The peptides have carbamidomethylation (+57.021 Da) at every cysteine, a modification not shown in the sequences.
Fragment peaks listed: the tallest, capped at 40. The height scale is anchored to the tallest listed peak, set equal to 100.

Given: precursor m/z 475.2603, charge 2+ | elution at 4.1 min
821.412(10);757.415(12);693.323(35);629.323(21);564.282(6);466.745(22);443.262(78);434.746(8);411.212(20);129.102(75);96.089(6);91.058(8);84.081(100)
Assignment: KKEEM[Oxidation]LR
Confidence in the match: 98%
Mods: oxidation on M5 | Formula: C39H72N12O13S | Theoretical neutral mass: 948.5063 Da | Precursor mass error: -0.2 ppm | Intensity explained: 76% | Cleavages seen: 3 of 6 | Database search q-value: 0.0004
What each peak is: immonium K-NH3 = 84.081, y6++ = 411.212, prec-CH4SO++ = 443.262, prec-NH3++ = 466.745, y4+ = 564.282, y5-CH4SO+ = 629.323, y5+ = 693.323, y6-CH4SO+ = 757.415, y6+ = 821.412

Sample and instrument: Source organism: Nasonia vitripennis. The proteins had been digested by trypsin. Acquisition instrument: Q Exactive HF.